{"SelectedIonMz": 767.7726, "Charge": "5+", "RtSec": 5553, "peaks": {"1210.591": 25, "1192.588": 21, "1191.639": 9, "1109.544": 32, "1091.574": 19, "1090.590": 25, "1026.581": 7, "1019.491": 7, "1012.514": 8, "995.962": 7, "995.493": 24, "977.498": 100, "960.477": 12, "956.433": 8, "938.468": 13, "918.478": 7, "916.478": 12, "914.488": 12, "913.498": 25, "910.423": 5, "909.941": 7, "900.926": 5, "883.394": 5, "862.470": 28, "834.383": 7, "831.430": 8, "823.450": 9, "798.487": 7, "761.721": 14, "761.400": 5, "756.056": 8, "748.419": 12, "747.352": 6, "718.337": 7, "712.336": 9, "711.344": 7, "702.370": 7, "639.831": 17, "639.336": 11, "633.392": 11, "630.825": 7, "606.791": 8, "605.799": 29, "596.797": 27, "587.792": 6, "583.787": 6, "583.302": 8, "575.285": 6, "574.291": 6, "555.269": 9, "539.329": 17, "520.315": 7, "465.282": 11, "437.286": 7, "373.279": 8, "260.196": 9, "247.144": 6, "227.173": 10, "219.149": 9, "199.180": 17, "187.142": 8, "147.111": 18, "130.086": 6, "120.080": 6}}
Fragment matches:
- y(1), 147.111
- y(2), 260.196
- y(3), 373.279
- y(3)^2+, 187.142
- y(4), 520.315
- y(5), 633.392
- y(6), 748.419
- y(8), 977.498
- y(16)^2+, 960.477
- y(1)-NH3, 130.086
- y(8)-CH4SO, 913.498
Candidate: KSTANGSQNSTTGDPVIQEELAYHLTDNDDLM(+15.99)LIK
Estimated probability: 60%

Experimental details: Sample conditions: organism: Saccharomyces cerevisiae. Protein cleavage by trypsin. Fragment ions were generated by HCD.